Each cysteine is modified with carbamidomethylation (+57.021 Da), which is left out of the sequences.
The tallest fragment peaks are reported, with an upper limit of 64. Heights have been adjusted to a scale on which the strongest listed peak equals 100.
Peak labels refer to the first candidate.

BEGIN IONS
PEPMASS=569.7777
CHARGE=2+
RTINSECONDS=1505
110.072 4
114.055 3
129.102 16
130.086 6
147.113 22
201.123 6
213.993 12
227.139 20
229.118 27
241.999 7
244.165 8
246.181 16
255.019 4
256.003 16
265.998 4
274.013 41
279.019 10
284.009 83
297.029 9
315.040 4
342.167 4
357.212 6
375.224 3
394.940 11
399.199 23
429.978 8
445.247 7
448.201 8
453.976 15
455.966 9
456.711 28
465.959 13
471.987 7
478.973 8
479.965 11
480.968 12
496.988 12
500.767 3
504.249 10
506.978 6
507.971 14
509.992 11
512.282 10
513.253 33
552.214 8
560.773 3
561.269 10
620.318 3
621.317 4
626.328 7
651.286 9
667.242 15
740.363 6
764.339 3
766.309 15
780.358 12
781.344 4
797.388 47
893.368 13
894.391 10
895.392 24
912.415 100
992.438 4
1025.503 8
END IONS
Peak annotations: imm(H) = 110.072 | b_1 = 114.055 | y_1-H2O = 129.102 | y_1-NH3 = 130.086 | y_1 = 147.113 | internal ID-CO = 201.123 | b_2 = 227.139 | internal ID = 229.118 | y_2 = 246.181 | b_3 = 342.167 | y_3-H2O = 357.212 | y_3 = 375.224 | y_7^2 = 399.199 | y_8-NH3^2 = 448.201 | y_8^2 = 456.711 | y_9-H2O^2 = 504.249 | y_4 = 512.282 | y_9^2 = 513.253 | parent-H2O^2 = 560.773 | parent-NH3^2 = 561.269 | y_5 = 626.328 | y_6 = 740.363 | b_7 = 764.339 | y_7-NH3 = 780.358 | y_7 = 797.388 | b_8 = 893.368 | y_8-NH3 = 895.392 | y_8 = 912.415 | b_9 = 992.438 | y_9 = 1025.503
Interpretation: (+42.01)-AIDGNNHEVK
Match probability: 0.99
Lower-ranked matches: none close
Formula: C47H75N15O18 | Error: -0.5 ppm | Intensity explained: 54% | Bond coverage: 9 of 9 | Species: Homo sapiens | Observed mass: 1137.541 Da | Residues whose order the peaks leave open: none

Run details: The sample comes from Homo sapiens. MS2 fragmentation method: HCD.